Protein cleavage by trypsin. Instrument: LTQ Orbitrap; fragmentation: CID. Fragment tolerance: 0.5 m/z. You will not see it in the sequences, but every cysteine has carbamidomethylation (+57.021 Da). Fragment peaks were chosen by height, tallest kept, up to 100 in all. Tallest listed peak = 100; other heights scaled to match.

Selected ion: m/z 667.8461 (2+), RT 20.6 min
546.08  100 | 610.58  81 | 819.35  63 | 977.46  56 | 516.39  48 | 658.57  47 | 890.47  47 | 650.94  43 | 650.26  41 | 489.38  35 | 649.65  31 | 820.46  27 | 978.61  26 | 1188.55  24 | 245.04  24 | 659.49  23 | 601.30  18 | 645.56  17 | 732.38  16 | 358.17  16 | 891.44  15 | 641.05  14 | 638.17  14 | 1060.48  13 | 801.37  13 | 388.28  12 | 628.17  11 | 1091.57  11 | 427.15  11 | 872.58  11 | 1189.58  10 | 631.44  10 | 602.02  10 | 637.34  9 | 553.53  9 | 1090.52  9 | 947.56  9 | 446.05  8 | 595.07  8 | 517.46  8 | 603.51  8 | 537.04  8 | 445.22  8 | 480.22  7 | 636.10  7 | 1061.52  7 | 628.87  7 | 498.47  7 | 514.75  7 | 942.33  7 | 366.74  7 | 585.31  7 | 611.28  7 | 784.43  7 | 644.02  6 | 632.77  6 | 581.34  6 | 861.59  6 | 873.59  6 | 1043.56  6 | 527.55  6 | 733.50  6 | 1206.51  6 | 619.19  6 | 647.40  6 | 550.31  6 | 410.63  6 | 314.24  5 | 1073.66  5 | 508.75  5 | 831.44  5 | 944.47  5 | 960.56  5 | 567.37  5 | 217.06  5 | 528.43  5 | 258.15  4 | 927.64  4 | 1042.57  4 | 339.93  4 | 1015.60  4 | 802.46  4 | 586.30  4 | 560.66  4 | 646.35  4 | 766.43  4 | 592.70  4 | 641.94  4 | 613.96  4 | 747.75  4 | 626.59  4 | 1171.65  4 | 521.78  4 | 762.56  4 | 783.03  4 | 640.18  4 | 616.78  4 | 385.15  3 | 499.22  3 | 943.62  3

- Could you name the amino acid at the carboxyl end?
  K = lysine.

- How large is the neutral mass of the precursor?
  In daltons, 1333.678, from (m/z − 1.00728) × 2.

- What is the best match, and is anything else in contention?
  DELSASTDKLQK, probability 99%

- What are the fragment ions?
  y10++ = 546.08 | y11++ = 610.58 | y7 or b8 = 819.35 | y9 = 977.46 | y4 = 516.39 | p-H2O++ = 658.57 | y8 = 890.47 | y9++ = 489.38 | y9 isotope = 978.61 | b11 = 1188.55 | b2 = 245.04 | y11-H2O++ = 601.30 | y6 = 732.38 | b3 = 358.17 | y8 isotope = 891.44 | b10 = 1060.48 | b8-H2O or y7-H2O = 801.37 | y3 = 388.28 | b4-H2O = 427.15 | b11 isotope = 1189.58 | y5 = 631.44 | y10 = 1090.52 | b9 = 947.56 | y8++ = 446.05 | y4 isotope = 517.46 | b4 = 445.22 | b10 isotope = 1061.52 | y6++ = 366.74 | b6-H2O = 585.31 | b10-NH3 = 1043.56 | y6 isotope = 733.50 | y10-NH3 = 1073.66 | y9-NH3 = 960.56 | a2 = 217.06 | y2-NH3 = 258.15 | b10-H2O = 1042.57

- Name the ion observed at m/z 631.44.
  Peak m/z 631.44 -> y5: the last 5 residues (DKLQK), charge 1+.